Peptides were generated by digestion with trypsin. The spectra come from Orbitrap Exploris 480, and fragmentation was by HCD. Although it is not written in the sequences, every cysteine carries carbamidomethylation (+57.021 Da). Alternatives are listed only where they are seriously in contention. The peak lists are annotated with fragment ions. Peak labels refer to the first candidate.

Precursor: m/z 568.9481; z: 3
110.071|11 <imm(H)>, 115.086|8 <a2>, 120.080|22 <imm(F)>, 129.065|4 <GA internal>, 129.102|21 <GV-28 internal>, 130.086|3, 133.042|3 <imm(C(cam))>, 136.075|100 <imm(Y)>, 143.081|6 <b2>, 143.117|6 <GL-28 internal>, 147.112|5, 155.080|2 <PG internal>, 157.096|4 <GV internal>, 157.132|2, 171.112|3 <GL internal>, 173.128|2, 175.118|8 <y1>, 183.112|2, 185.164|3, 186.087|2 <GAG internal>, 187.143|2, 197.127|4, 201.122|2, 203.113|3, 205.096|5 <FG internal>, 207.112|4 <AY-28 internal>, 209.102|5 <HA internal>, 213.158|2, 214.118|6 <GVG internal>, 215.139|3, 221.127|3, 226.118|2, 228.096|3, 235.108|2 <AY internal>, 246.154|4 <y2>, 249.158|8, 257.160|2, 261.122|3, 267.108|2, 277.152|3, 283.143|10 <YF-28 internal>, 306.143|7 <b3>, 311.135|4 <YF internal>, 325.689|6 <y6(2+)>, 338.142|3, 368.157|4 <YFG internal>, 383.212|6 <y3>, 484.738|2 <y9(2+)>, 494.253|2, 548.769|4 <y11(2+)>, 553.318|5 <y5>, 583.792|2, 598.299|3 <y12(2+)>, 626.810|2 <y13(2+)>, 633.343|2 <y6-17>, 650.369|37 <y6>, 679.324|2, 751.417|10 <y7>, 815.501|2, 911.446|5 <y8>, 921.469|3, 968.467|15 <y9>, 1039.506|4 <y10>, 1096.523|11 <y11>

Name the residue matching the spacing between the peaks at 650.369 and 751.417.
The gap is 101.048, which matches threonine (T), residue mass 101.048.

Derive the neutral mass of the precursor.
The calculation (m/z − 1.00728) × 3 returns 1703.822 Da.

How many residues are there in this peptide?
The peptide has 17 residues.

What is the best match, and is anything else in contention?
AAYFGVGAGCTPGLHAR (almost certain)

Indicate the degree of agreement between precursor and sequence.
The m/z calculates to 568.9473, so the error is +1.3 ppm.